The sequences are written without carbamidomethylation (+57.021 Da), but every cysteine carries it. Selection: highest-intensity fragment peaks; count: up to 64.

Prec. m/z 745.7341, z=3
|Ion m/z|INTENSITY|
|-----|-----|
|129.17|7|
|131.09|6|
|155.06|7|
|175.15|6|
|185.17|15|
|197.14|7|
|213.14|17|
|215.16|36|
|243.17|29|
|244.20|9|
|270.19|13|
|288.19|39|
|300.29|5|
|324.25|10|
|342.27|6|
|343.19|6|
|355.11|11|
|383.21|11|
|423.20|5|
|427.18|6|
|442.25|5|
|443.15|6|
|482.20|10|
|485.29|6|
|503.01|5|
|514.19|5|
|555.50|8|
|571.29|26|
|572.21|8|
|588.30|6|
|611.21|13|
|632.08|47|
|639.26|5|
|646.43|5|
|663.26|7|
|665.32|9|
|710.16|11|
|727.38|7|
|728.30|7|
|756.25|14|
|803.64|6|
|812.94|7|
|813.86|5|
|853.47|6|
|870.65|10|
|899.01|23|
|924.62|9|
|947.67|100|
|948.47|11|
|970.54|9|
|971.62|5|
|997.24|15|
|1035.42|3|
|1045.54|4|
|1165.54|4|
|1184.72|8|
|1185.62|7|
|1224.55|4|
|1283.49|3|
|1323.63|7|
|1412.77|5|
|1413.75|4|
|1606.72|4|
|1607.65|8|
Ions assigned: [(175.15, "y1"), (215.16, "a2"), (243.17, "b2"), (270.19, "y2-H2O"), (288.19, "y2"), (324.25, "b3-H2O"), (342.27, "b3"), (571.29, "y5"), (572.21, "y5+i"), (611.21, "b6"), (632.08, "y18^3"), (665.32, "y19^3"), (756.25, "y14^2"), (812.94, "y15^2"), (870.65, "y16^2"), (899.01, "y17^2"), (947.67, "y18^2"), (970.54, "y9"), (971.62, "y9+i"), (997.24, "y19^2"), (1184.72, "y11"), (1185.62, "y11+i"), (1412.77, "y13"), (1413.75, "y13+i")]
Interpretation: EIVPGDIVEVS[Formyl]VGDKVPADIR (prob. 0.85)
Modifications: formylation on S11; Precursor error: +0.5 ppm; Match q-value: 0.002; Precursor neutral mass: 2234.180 Da

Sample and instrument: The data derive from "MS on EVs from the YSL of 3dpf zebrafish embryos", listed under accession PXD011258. Sampled organism(s): Danio rerio. Conditions of this sample: material: extracellular vesicles. The proteins had been digested by trypsin. Fragmentation by HCD; spectra measured on LTQ Orbitrap. Fragment masses are of low resolution, good to about 0.5 m/z.